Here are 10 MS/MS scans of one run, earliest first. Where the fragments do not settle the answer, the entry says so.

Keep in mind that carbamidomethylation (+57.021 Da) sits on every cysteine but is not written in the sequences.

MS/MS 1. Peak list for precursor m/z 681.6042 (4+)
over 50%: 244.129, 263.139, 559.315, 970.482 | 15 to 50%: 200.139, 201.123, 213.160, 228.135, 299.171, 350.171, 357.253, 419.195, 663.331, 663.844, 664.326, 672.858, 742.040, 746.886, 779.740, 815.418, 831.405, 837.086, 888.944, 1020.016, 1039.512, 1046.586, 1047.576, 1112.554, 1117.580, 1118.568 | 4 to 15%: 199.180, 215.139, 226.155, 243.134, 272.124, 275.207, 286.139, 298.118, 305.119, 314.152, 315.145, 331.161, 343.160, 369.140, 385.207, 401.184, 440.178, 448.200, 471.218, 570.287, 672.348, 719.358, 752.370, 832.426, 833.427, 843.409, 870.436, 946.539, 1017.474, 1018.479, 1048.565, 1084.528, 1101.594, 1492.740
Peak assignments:
275.207,y2+ +KK
559.315,y9++
746.886,y12++ +PYD
815.418,y13++ +H
888.944,y14++ +F
970.482,y15++ +Y
1020.016,y16++ +V
1112.554,y18++ +GQ
742.040,y18+++
779.740,y19+++ +L
837.086,y21+++ +GD
213.160,b2+ +LV
385.207,b4+ +GD
663.844,b12++
831.405,y7-NH3+
272.124,int VGD
286.139,int GDL
299.171,int LGQ
343.160,int GDLG
448.200,int YFH
Candidates:
1) LVGDLGQVYFHPYDLRDEESIKK isolated at M+2 | 99%
Molecular formula: C124H189N31O38
From protein: NADH dehydrogenase [ubiquinone] 1 alpha subcomplex subunit 9, mitochondrial (PSYICH_LOCUS11014, A0A9P0GI26)
Taxon: Psylliodes chrysocephalus

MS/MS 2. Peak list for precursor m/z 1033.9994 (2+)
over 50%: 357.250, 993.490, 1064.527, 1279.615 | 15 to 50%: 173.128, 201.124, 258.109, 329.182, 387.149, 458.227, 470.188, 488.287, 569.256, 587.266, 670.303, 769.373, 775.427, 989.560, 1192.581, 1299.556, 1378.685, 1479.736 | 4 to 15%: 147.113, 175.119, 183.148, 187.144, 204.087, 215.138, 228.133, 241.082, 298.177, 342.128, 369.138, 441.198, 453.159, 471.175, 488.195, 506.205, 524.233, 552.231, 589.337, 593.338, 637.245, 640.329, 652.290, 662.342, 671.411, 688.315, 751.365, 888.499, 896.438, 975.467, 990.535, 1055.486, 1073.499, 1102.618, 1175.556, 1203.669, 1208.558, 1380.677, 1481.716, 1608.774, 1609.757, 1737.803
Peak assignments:
147.113,y1+ +K
357.250,y3+ +PI
488.287,y4+ +M
589.337,y5+ +T
896.438,y7+ +CF
993.490,y8+ +P
1064.527,y9+ +A
1192.581,y10+ +Q
1279.615,y11+ +S
1378.685,y12+ +V
1479.736,y13+ +T
1608.774,y14+ +E
1737.803,y15+ +E
201.124,b2+ +TV
329.182,b3+ +Q
458.227,b4+ +E
587.266,b5+ +E
688.315,b6+ +T
1175.556,y10-NH3+
441.198,b4-NH3+
569.256,b5-H2O+
670.303,b6-H2O+
769.373,b7-H2O+
173.128,a2+
228.133,int VQ
258.109,int QE
369.138,int QEE-H2O
387.149,int QEE
488.195,int QEET
506.205,int PCFT
637.245,int PCFTM
Candidates:
1) TVQEETVSQAPCFTMPIK isolated at M+1 | 99%
Molecular formula: C89H144N22O30S2
From protein: Titin (PSYICH_LOCUS13344, A0A9P0D1M7)
Taxon: Psylliodes chrysocephalus

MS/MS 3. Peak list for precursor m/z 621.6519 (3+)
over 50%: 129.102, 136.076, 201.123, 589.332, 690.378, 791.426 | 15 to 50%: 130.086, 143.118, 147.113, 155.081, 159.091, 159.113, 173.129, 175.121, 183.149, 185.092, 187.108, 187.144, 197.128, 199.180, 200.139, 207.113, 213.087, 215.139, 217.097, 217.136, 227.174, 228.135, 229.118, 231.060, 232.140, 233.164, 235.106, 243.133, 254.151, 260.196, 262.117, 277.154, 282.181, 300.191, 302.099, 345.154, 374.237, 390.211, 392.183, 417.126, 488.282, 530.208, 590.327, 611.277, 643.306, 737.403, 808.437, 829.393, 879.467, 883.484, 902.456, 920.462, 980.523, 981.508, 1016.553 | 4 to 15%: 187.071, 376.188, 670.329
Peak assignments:
147.113,y1+ +K
260.196,y2+ +L
374.237,y3+ +N
488.282,y4+ +N
589.332,y5+ +T
690.378,y6+ +T
791.426,y7+ +T
920.462,y8+ +E
187.108,b2+ +VS
300.191,b3+ +I
829.393,b8+
129.102,y1-H2O+
130.086,y1-NH3+
902.456,y8-H2O+
282.181,b3-H2O+
159.113,a2+
302.099,int DDA
417.126,int DDAD
Candidates:
1) VSIIDDADLETTTNNLK isolated at M+1 | 99%
Molecular formula: C78H132N20O32
From protein: Uncharacterized protein (PSYICH_LOCUS12260, A0A9P0GKL5)
Taxon: Psylliodes chrysocephalus

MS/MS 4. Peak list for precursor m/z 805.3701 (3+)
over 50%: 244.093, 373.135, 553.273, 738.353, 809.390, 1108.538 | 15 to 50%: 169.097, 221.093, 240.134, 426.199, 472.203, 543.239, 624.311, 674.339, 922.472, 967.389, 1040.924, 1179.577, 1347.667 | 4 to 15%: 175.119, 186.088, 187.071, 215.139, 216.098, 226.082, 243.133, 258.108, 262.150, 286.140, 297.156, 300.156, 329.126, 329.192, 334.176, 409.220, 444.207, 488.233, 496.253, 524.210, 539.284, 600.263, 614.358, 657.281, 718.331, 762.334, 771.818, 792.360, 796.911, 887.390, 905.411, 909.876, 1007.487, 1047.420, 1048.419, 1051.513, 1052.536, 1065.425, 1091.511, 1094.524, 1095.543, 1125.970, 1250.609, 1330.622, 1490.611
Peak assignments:
175.119,y1+ +R
262.150,y2+ +S
409.220,y3+ +F
496.253,y4+ +S
553.273,y5+ +G
624.311,y6+ +A
738.353,y7+ +N
809.390,y8+ +A
922.472,y9+ +I
1051.513,y10+ +E
1108.538,y11+ +G
1179.577,y12+ +A
1250.609,y13+ +A
1347.667,y14+ +P
674.339,y14++
244.093,b2+ +NE
373.135,b3+ +E
472.203,b4+ +V
543.239,b5+ +A
600.263,b6+ +G
657.281,b7+ +G
1065.425,b10+ +FTC
1490.611,b15+
792.360,y8-NH3+
1091.511,y11-NH3+
226.082,b2-H2O+
887.390,b9-H2O+
1047.420,b10-H2O+
216.098,a2+
444.207,a4+
169.097,int PA
186.088,int AN
187.071,int GE
215.139,int EI-CO
240.134,int PAA
243.133,int EI
258.108,int AGE
297.156,int PAAG
300.156,int EVA
329.126,int CPA
426.199,int PAAGE
539.284,int PAAGEI
1048.419,b10-H2O+ iso1
Candidates:
1) NEEVAGGFTCPAAGEIANAGSFSR isolated at M+2 | 99%
Molecular formula: C101H154N30O37S
From protein: Chitin-binding type-2 domain-containing protein (PSYICH_LOCUS14834, A0A9P0GHT1)
Taxon: Psylliodes chrysocephalus

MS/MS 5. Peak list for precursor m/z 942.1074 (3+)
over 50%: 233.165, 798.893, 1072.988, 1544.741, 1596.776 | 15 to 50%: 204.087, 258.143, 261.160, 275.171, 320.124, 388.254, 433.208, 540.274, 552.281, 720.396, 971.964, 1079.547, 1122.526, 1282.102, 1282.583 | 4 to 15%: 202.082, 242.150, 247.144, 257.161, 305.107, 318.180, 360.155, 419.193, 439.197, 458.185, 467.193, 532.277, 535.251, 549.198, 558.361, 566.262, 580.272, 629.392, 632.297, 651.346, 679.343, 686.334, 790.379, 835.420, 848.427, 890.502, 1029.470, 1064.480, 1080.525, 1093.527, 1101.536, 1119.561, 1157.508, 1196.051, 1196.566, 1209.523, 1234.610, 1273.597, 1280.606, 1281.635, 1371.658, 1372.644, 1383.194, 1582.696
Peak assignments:
275.171,y2+ +QK
388.254,y3+ +I
558.361,y5+ +GL
629.392,y6+ +A
890.502,y8+ +FN
1234.610,y11+ +DND
1371.658,y12+ +H
686.334,y12++
1596.776,y15+ +PGA
798.893,y15++
848.427,y16++ +V
971.964,y18++ +SC
1029.470,y19++ +D
1072.988,y20++ +S
1122.526,y21++ +V
1196.051,y22++ +F
261.160,b2+ +LF
318.180,b3+ +G
433.208,b4+ +D
580.272,b5+ +F
679.343,b6+ +V
257.161,y2-H2O+
258.143,y2-NH3+
790.379,y15-NH3++
1064.480,y20-NH3++
1209.523,b11-H2O+
233.165,a2+
552.281,a5+
651.346,a6+
242.150,int IQ
247.144,int FV
320.124,int FGD
419.193,int GDFV
467.193,int FGDF
Candidates:
1) LFGDFVSDSCVPGAHDNDFNAGLIQK isolated at M+1 | 99%
Molecular formula: C124H183N33O41S
From protein: Transferrin-like domain-containing protein (PSYICH_LOCUS2989, A0A9P0G9J0)
Taxon: Psylliodes chrysocephalus

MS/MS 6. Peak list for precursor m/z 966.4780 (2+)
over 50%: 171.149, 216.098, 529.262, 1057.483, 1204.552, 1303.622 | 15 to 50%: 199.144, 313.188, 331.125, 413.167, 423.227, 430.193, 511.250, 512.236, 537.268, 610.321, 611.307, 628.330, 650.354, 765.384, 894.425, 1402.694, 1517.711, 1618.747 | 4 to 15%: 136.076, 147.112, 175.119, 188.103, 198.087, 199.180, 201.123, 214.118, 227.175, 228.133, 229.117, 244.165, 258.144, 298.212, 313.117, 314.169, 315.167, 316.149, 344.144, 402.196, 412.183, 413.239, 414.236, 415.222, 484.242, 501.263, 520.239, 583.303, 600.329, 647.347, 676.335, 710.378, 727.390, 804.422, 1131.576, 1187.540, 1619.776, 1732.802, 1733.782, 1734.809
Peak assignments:
147.112,y1+ +K
423.227,y3+ +FE
537.268,y4+ +N
650.354,y5+ +L
765.384,y6+ +D
894.425,y7+ +E
1057.483,y8+ +Y
1204.552,y9+ +F
1303.622,y10+ +V
1402.694,y11+ +V
1517.711,y12+ +D
1618.747,y13+ +T
1732.802,y14+ +N
199.144,b2+ +VV
313.188,b3+ +N
414.236,b4+ +T
529.262,b5+ +D
628.330,b6+ +V
727.390,b7+ +V
258.144,y2-H2O+
520.239,y4-NH3+
1187.540,y9-NH3+
511.250,b5-H2O+
512.236,b5-NH3+
610.321,b6-H2O+
611.307,b6-NH3+
710.378,b7-NH3+
171.149,a2+
188.103,int NT-CO
198.087,int NT-H2O
201.123,int DL-CO
214.118,int VN
216.098,int NT
228.133,int LN
229.117,int DL
313.117,int NTD-H2O
314.169,int DVV
315.167,int VNT
316.149,int TDV
331.125,int NTD
415.222,int TDVV
430.193,int VNTD
136.076,immonium Y
Candidates:
1) VVNTDVVFYEDLNFEK isolated at M+1 | 99%
Molecular formula: C89H131N19O29
From protein: Eukaryotic translation initiation factor 2A (PSYICH_LOCUS9688, A0A9P0CVC7)
Taxon: Psylliodes chrysocephalus

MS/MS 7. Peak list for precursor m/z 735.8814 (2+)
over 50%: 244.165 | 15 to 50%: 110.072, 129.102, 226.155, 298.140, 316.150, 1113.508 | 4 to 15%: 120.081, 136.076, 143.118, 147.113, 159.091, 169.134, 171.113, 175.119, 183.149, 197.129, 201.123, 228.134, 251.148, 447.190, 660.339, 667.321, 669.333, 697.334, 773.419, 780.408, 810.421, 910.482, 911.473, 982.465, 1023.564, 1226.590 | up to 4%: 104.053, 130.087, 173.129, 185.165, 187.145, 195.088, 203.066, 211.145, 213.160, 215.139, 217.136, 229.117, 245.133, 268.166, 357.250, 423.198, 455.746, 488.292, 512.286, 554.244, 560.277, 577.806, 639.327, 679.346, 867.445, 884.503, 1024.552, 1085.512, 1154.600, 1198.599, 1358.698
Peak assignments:
147.113,y1+ +K
244.165,y2+ +P
357.250,y3+ +I
488.292,y4+ +M
660.339,y6+ +GD
773.419,y7+ +L
910.482,y8+ +H
455.746,y8++
1023.564,y9+ +L
512.286,y9++
1154.600,y10+ +M
577.806,y10++
203.066,b2+ +DS
316.150,b3+ +L
447.190,b4+ +M
560.277,b5+ +L
697.334,b6+ +H
810.421,b7+ +L
867.445,b8+ +G
982.465,b9+ +D
1113.508,b10+ +M
1226.590,b11+ +I
129.102,y1-H2O+
130.087,y1-NH3+
226.155,y2-H2O+
298.140,b3-H2O+
1085.512,a10+
1198.599,a11+
143.118,int LG-CO
171.113,int LG
173.129,int SL-CO
183.149,int IP-CO
201.123,int SL
211.145,int IP
217.136,int LM-CO
245.133,int LM
251.148,int LH
423.198,int HLGD
104.053,immonium M
110.072,immonium H
Candidates:
1) DSLMLHLGDMIPK isolated at M+1 | 99%
Molecular formula: C64H108N16O19S2
From protein: Signal recognition particle 19 kDa protein (PSYICH_LOCUS12525, A0A9P0GEE2)
Taxon: Psylliodes chrysocephalus

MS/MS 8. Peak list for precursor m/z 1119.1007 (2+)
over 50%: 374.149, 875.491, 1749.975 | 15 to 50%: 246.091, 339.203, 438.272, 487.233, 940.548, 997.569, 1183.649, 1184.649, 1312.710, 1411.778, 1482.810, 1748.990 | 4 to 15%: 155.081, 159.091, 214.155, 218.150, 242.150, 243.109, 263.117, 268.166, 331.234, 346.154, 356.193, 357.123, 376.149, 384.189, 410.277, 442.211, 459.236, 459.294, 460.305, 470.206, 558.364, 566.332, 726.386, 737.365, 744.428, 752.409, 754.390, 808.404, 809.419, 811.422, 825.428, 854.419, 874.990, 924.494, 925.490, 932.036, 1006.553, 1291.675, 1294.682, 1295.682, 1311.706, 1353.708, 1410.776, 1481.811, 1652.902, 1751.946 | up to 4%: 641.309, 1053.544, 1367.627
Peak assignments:
218.150,y2+ +AK
331.234,y3+ +L
459.294,y5+ +GA
558.364,y6+ +V
744.428,y8+ +GE
940.548,y10+ +PV
997.569,y11+ +G
1183.649,y12+ +W
1312.710,y13+ +Q(+0.98)
1411.778,y14+ +V
1482.810,y15+ +A
1652.902,y17+ +GL
1749.975,y18+ +P
875.491,y18++
932.036,y19++ +L
246.091,b2+ +MN
374.149,b3+ +Q
487.233,b4+ +L
641.309,b6+ +PG
754.390,b7+ +L
825.428,b8+ +A
924.494,b9+ +V
1053.544,b10+ +Q(+0.98)
1294.682,y13-H2O+
1295.682,y13-NH3+
357.123,b3-NH3+
470.206,b4-NH3+
737.365,b7-NH3+
808.404,b8-NH3+
346.154,a3+
459.236,a4+
155.081,int PG
214.155,int QL-CO
242.150,int QL
243.109,int NQ
268.166,int LPG
339.203,int QLP
356.193,int NQL
438.272,int PGLAV
159.091,immonium W
925.490,b9+ iso1
1184.649,y12+ iso1
Candidates:
1) MNQLPGLAVQ(+0.98)WGPVGEVGALAK isolated at M+1 | 45%
2) MNQLPGLAVQWGPVGEVGALAK isolated at M+2 | 45%
Deamidation and a 13C precursor both add about 1 Da.
From protein: Fatty acid synthase (PSYICH_LOCUS3221, A0A9P0G9W7)
Taxon: Psylliodes chrysocephalus

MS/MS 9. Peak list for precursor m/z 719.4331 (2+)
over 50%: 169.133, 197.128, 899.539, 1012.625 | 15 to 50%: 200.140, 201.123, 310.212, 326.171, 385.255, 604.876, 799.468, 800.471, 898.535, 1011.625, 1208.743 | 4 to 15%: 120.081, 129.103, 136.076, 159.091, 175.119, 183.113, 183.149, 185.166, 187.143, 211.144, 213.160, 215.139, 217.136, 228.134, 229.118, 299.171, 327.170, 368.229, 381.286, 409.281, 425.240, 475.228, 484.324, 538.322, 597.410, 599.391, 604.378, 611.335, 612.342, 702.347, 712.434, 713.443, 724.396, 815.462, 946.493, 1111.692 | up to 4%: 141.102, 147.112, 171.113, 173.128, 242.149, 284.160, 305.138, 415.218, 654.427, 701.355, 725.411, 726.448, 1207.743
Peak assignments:
175.119,y1+ +R
385.255,y3+ +PI
484.324,y4+ +V
597.410,y5+ +L
712.434,y6+ +D
799.468,y7+ +S
898.535,y8+ +V
1011.625,y9+ +I
1207.743,y11+ +PV
604.378,y11++
229.118,b2+ +DI
326.171,b3+ +P
425.240,b4+ +V
538.322,b5+ +I
368.229,y3-NH3+
201.123,a2+
310.212,int IPV
409.281,int PVIV
415.218,int IVSD
604.876,y11++ iso1
713.443,y6+ iso1
800.471,y7+ iso1
899.539,y8+ iso1
1012.625,y9+ iso1
1208.743,y11+ iso1
Candidates:
1) DIPVIVSDLVPIR isolated at M+2 | 99%
Molecular formula: C66H114N16O19
From protein: Uncharacterized protein (PSYICH_LOCUS3412, A0A9P0CPG4)
Taxon: Psylliodes chrysocephalus

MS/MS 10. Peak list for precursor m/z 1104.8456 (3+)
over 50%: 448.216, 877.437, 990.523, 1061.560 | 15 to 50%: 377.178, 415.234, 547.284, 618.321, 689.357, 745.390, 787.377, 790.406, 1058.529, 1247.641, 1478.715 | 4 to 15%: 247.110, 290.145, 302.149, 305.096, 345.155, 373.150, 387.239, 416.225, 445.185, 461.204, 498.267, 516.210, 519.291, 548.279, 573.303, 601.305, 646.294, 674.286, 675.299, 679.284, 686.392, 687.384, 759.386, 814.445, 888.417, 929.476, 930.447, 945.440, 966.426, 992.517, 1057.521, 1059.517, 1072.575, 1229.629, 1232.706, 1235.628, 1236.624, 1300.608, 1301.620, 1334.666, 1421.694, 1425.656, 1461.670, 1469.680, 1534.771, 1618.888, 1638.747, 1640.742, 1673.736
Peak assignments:
290.145,y2+ +DR
377.178,y3+ +S
448.216,y4+ +A
547.284,y5+ +V
618.321,y6+ +A
689.357,y7+ +A
790.406,y8+ +T
877.437,y9+ +S
990.523,y10+ +I
1061.560,y11+ +A
1247.641,y12+ +W
1334.666,y13+ +S
1421.694,y14+ +S
1478.715,y15+ +G
1638.747,y16+ +C
1469.680,y28++
373.150,b3+ +DAW
674.286,b6+ +PGF
787.377,b7+ +I
888.417,b8+ +T
945.440,b9+ +G
1058.529,b10+ +I
1301.620,b12+ +QD
1229.629,y12-H2O+
345.155,a3+
646.294,a6+
759.386,a7+
302.149,int PGF
415.234,int PGFI
573.303,int PGFITG
Candidates:
1) DAWPGFITGIQDQGWCGSSWAISTAAVASDR isolated at M+2 | 95%
Molecular formula: C146H212N40O47S
From protein: SMB domain-containing protein (PSYICH_LOCUS1891, A0A9P0CIX3)
Taxon: Psylliodes chrysocephalus

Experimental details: Organism: Psylliodes chrysocephalus. Whole bodies of four females pooled, urea/thiourea extraction, chloroform/methanol precipitation, trypsin digestion in RapiGest, C18 StageTip cleanup; nano-LC reversed phase on Q Exactive HF, data-dependent top-10 HCD, label-free quantification in MaxQuant. Experimental condition: material: whole body, adult females (pool of 4). Proteolysis was carried out with trypsin. Dissociation method: HCD.